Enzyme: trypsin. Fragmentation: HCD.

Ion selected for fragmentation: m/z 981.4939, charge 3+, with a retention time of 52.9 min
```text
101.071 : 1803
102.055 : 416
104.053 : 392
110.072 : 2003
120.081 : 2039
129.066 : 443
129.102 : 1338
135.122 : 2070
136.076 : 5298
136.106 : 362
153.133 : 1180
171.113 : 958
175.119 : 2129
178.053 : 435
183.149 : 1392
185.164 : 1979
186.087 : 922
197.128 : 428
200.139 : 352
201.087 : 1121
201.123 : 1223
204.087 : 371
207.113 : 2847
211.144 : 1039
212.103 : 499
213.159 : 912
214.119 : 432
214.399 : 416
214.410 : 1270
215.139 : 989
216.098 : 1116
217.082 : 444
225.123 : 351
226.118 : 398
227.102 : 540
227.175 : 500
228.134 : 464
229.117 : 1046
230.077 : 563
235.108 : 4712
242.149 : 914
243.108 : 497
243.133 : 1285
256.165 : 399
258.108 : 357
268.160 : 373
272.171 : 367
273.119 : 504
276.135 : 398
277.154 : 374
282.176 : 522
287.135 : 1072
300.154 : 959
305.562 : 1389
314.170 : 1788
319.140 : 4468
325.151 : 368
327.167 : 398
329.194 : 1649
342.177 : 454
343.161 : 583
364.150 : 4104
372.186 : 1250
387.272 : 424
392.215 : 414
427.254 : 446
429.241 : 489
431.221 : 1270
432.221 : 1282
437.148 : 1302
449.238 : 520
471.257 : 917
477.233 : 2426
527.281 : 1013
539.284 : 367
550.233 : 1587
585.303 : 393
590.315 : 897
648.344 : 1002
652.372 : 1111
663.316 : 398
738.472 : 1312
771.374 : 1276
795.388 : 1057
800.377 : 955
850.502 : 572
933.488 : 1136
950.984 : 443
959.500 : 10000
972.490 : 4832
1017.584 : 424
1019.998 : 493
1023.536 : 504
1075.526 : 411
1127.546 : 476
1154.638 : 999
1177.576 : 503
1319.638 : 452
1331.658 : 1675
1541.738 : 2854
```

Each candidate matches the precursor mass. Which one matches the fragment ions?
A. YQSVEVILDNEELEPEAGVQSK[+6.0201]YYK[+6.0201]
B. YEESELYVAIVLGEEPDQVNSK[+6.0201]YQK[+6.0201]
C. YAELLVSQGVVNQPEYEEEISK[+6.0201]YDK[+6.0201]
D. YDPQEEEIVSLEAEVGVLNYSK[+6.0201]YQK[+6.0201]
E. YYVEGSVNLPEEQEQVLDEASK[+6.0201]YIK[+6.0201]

Choice C (YAELLVSQGVVNQPEYEEEISK[+6.0201]YDK[+6.0201]).

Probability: 99%
Matched peaks: 101.071 (imm(Q)) | 102.055 (imm(E)) | 135.122 (y1-H2O) | 136.076 (imm(Y)) | 136.106 (y1-NH3) | 153.133 (y1) | 207.113 (a2) | 235.108 (b2) | 256.165 (GVV internal) | 268.160 (y2) | 273.119 (SQG internal) | 314.170 (AEL internal) | 342.177 (VNQ internal) | 364.150 (b3) | 372.186 (VSQG internal) | 427.254 (AELL internal) | 431.221 (y3) | 449.238 (a4) | 477.233 (b4) | 590.315 (b5) | 652.372 (y5) | 771.374 (y12^2) | 1019.998 (y17^2) | 1023.536 (y8) | 1075.526 (y18-NH3^2) | 1127.546 (y19^2) | 1541.738 (y12)